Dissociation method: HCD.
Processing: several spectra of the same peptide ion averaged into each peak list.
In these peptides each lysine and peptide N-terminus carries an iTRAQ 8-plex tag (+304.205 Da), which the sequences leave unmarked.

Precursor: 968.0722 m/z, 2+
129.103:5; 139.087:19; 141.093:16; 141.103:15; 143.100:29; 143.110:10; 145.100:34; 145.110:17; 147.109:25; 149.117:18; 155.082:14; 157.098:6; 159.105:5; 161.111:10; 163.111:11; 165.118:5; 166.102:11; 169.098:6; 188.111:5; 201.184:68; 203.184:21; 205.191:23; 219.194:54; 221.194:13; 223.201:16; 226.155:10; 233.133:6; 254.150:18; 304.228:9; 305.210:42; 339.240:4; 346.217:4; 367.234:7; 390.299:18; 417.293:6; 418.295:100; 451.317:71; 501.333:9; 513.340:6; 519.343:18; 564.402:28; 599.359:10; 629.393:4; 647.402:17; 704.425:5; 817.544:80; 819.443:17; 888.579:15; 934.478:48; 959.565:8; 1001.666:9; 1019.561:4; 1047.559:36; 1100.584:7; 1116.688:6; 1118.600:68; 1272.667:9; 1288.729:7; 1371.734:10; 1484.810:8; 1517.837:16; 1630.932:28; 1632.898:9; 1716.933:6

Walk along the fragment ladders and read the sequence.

Charge 2+ and m/z 968.0722 put the neutral mass of the precursor at 1934.130 Da.

y series, C-terminal end first, starting from the mass of water plus a proton (19.018):
y1 451.317: +432.299 = K(+304.21)
y2 564.402: +113.085 = L/I
y(n) 817.544: +253.142 = a gap consistent with P + R
y(n) 888.579: +71.035 = A
y(n) 1001.666: +113.087 = L/I
y(n) 1116.688: +115.022 = D
y(n) 1288.729: +172.041 = a gap consistent with D + G
y(n) 1517.837: +229.108 = a gap consistent with Q + T
The gap from the last y ion to the whole peptide (MH+) is 417.30, which corresponds to L/I with the terminal +304.21

Here is the b series, read from the N-terminus and starting from a proton (1.007):
b1 418.295: +417.288 = L/I with the terminal +304.21
b2 519.343: +101.048 = T
b3 647.402: +128.059 = Q
b4 704.425: +57.023 = G
b5 819.443: +115.018 = D
b6 934.478: +115.035 = D
b7 1047.559: +113.081 = L/I
b8 1118.600: +71.041 = A
b10 1272.667: +154.067 = a gap consistent with G + P
b11 1371.734: +99.067 = V
b12 1484.810: +113.076 = L/I
Spacing between the final b ion and MH+ minus water: 432.32 = K(+304.21)

Reading, N- to C-terminus: LTQGDDLA[gap 154.067]VLK (unresolved stretches are given as masses). L = Leu or Ile.

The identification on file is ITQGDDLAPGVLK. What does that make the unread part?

PG weighs 154.074, for the gap of 154.067.
The whole peptide comes to 1934.130 Da, against 1934.130 measured.

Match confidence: almost certain
Fragment assignments: 129.103 = int(GV-CO) | 141.103 = int(AP-CO) | 155.082 = int(PG) | 157.098 = int(GV) | 169.098 = int(AP) | 254.150 = int(PGV) | 305.210 = cleaved tag | 367.234 = int(PGVL) | 390.299 = a1 | 418.295 = b1 | 451.317 = y1 | 501.333 = y7 2+ | 519.343 = b2 | 564.402 = y2 | 629.393 = b3-H2O | 647.402 = b3 | 704.425 = b4 | 817.544 = y5 | 819.443 = b5 | 888.579 = y6 | 934.478 = b6 | 959.565 = precursor-NH3 2+ | 1001.666 = y7 | 1019.561 = a7 | 1047.559 = b7 | 1100.584 = b8-H2O | 1116.688 = y8 | 1118.600 = b8 | 1272.667 = b10 | 1288.729 = y10 | 1371.734 = b11 | 1484.810 = b12 | 1517.837 = y12